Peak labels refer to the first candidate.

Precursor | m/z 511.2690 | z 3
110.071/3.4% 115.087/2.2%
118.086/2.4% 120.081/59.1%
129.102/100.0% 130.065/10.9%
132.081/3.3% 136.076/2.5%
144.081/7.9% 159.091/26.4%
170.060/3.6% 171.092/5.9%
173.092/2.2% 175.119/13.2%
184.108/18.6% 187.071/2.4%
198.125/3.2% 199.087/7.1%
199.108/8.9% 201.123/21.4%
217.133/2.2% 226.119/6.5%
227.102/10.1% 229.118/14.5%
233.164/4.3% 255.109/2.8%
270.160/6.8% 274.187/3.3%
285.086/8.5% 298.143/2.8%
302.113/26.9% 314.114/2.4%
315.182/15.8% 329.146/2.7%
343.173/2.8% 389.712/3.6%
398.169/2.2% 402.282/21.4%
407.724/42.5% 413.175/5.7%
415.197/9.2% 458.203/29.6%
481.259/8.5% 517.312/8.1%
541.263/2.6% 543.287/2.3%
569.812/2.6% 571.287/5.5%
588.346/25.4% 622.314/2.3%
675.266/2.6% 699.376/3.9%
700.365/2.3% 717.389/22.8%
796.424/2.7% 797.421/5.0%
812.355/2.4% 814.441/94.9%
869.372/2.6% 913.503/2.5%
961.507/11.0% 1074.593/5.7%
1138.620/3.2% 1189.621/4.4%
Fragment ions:
175.119: y1 +R
274.187: y2 +V
402.282: y3 +K
517.312: y4 +D
588.346: y5 +A
717.389: y6 +E
814.441: y7 +P
407.724: y7^2
961.507: y8 +F
481.259: y8^2
1074.593: y9 +L
1189.621: y10 +D
343.173: b2 +[+57.0215]-VW
458.203: b3 +D
571.287: b4 +L
699.376: y6-H2O
700.365: y6-NH3
796.424: y7-H2O
797.421: y7-NH3
129.102: a1
315.182: a2
187.071: int. AD
199.108: int. PE-CO
201.123: int. DL-CO
227.102: int. PE
229.118: int. DL
302.113: int. WD
415.197: int. WDL
541.263: int. PEADK
120.081: immonium F
159.091: immonium W
Proposed peptides:
1) [+57.0215]-VWDLFPEADKVR (75%)

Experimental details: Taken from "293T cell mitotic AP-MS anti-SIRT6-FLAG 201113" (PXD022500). Source species: Homo sapiens. The sample: strain: HEK293T; material: cells; treatment: paclitaxel (mitotic arrest); time: mitosis; medium: DMEM with 10% fetal bovine serum; extract: anti-FLAG immunoprecipitation, in-gel digest. The digesting enzyme was trypsin. For these measurements the instrument was Q Exactive HF and fragmentation was done by HCD.